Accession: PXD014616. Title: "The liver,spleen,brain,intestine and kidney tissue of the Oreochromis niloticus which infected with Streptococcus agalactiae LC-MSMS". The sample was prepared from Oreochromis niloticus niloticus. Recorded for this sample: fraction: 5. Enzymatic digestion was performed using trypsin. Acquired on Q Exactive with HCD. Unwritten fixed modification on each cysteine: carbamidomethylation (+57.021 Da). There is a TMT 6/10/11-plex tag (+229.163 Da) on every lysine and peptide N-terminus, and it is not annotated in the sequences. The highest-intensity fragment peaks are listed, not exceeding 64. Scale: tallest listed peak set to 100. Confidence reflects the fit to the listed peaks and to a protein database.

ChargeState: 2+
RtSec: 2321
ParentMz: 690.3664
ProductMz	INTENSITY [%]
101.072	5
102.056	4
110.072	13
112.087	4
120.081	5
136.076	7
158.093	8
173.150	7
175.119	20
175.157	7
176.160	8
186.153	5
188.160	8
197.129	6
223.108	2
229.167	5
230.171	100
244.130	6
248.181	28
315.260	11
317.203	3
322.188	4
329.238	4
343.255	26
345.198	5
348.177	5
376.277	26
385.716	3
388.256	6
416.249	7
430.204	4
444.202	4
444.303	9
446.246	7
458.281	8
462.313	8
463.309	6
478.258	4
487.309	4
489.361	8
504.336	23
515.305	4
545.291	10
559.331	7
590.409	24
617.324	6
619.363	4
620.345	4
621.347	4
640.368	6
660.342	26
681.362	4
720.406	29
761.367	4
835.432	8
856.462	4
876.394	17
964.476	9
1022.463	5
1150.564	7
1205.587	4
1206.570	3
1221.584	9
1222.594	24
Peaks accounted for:
| m/z | ion |
|---|---|
| 376.277 | y1 +K |
| 504.336 | y2 +Q |
| 619.363 | y3 +D |
| 835.432 | y5 +SE |
| 964.476 | y6 +E |
| 416.249 | b1 +W |
| 545.291 | b2 +E |
| 761.367 | b4 +SE |
| 876.394 | b5 +D |
| 487.309 | y2-17 |
| 388.256 | a1 |
| 681.362 | precursor-18^2 |
| 101.072 | Q immonium |
| 102.056 | E immonium |
| 230.171 | tag ion |
Interpretation: WESEDQK 0.95
Modifications: only the fixed ones
Matched intensity: 35%
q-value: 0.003
From protein: Tyrosine-protein phosphatase non-receptor type (PTPN6, A0A669EKV6)
Species: Oreochromis niloticus